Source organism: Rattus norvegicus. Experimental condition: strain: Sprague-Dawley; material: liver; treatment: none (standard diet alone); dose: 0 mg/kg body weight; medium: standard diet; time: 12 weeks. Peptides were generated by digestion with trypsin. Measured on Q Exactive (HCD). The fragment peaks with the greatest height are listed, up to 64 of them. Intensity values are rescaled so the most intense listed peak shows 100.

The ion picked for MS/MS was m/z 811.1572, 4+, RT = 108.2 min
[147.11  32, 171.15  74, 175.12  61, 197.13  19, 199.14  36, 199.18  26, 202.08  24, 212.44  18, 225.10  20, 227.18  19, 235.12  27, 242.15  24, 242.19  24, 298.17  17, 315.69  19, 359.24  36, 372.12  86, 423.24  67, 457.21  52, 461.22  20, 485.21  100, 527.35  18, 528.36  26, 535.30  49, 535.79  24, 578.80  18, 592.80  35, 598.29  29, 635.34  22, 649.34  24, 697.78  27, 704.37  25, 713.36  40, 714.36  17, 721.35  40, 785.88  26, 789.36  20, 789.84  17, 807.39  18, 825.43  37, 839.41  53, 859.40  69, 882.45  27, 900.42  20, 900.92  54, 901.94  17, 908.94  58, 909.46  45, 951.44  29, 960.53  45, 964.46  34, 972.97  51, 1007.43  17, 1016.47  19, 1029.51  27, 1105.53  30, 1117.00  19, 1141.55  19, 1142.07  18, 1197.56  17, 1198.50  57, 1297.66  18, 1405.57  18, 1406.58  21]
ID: [-17.0265]-QEMLLKPHSHIQVFEGAEDNLPDRDALR
Certainty: 0.99
Other contenders: none close
Formula: C141H221N41O45S
Backbone bonds with an ion: 16 of 27
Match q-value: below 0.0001
Source protein: Glycerate kinase (Glyctk, Q0VGK3)
Protein positions: 126-153
Assignments:
[147.11  32 ?, 171.15  74 ?, 175.12  61 y1, 197.13  19 ?, 199.14  36 ?, 199.18  26 internal LL-CO, 202.08  24 ?, 212.44  18 ?, 225.10  20 internal HS, 227.18  19 internal LL, 235.12  27 internal PH, 242.15  24 internal IQ, 242.19  24 internal LK, 298.17  17 ?, 315.69  19 y5 2+, 359.24  36 y3, 372.12  86 b3, 423.24  67 ?, 457.21  52 a4, 461.22  20 ?, 485.21  100 b4, 527.35  18 ?, 528.36  26 ?, 535.30  49 y9 2+, 535.79  24 ?, 578.80  18 ?, 592.80  35 b10 2+, 598.29  29 b5, 635.34  22 ?, 649.34  24 b11 2+, 697.78  27 ?, 704.37  25 b12-H2O 2+, 713.36  40 b12 2+, 714.36  17 ?, 721.35  40 y13 2+, 785.88  26 y14 2+, 789.36  20 ?, 789.84  17 ?, 807.39  18 ?, 825.43  37 y7-NH3, 839.41  53 y22 3+, 859.40  69 y15 2+, 882.45  27 ?, 900.42  20 y16-NH3 2+, 900.92  54 ?, 901.94  17 ?, 908.94  58 y16 2+, 909.46  45 ?, 951.44  29 ?, 960.53  45 ?, 964.46  34 y17-NH3 2+, 972.97  51 y17 2+, 1007.43  17 ?, 1016.47  19 ?, 1029.51  27 b18 2+, 1105.53  30 ?, 1117.00  19 ?, 1141.55  19 y20 2+, 1142.07  18 ?, 1197.56  17 ?, 1198.50  57 ?, 1297.66  18 b11, 1405.57  18 ?, 1406.58  21 ?]